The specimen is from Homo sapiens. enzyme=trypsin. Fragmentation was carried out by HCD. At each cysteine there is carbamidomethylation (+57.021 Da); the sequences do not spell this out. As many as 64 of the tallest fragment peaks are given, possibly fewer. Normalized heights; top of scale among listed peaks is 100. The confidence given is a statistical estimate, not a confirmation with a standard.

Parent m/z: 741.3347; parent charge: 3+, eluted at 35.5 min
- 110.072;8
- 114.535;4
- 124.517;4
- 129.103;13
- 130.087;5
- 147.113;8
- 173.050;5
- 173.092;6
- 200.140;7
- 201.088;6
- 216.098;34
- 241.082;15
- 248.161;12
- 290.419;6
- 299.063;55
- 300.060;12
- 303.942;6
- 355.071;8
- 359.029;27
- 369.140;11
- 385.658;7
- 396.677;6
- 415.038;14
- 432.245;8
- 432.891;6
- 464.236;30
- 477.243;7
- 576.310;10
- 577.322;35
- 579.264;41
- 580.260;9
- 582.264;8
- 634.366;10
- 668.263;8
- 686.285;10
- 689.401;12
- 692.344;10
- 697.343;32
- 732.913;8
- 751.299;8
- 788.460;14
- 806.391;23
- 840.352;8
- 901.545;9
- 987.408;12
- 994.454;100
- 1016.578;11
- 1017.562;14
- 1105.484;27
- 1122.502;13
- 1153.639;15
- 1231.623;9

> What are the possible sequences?
EEQGNQTAELQGMNIDSETK
Reliability: secure, 99%

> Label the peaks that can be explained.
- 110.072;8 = ?
- 114.535;4 = ?
- 124.517;4 = ?
- 129.103;13 = y(1)-18
- 130.087;5 = y(1)-17
- 147.113;8 = y(1)
- 173.050;5 = ?
- 173.092;6 = internal-TA
- 200.140;7 = ?
- 201.088;6 = internal-AE
- 216.098;34 = ?
- 241.082;15 = b(2)-18
- 248.161;12 = y(2)
- 290.419;6 = ?
- 299.063;55 = ?
- 300.060;12 = ?
- 303.942;6 = ?
- 355.071;8 = ?
- 359.029;27 = ?
- 369.140;11 = b(3)-18
- 385.658;7 = ?
- 396.677;6 = ?
- 415.038;14 = ?
- 432.245;8 = ?
- 432.891;6 = ?
- 464.236;30 = y(4)
- 477.243;7 = ?
- 576.310;10 = ?
- 577.322;35 = ?
- 579.264;41 = y(5)
- 580.260;9 = ?
- 582.264;8 = ?
- 634.366;10 = ?
- 668.263;8 = b(6)-18
- 686.285;10 = ?
- 689.401;12 = ?
- 692.344;10 = y(6)
- 697.343;32 = ?
- 732.913;8 = ?
- 751.299;8 = ?
- 788.460;14 = ?
- 806.391;23 = y(7)
- 840.352;8 = b(8)-18
- 901.545;9 = ?
- 987.408;12 = b(9)
- 994.454;100 = y(9)
- 1016.578;11 = ?
- 1017.562;14 = ?
- 1105.484;27 = y(10)-17
- 1122.502;13 = y(10)
- 1153.639;15 = ?
- 1231.623;9 = ?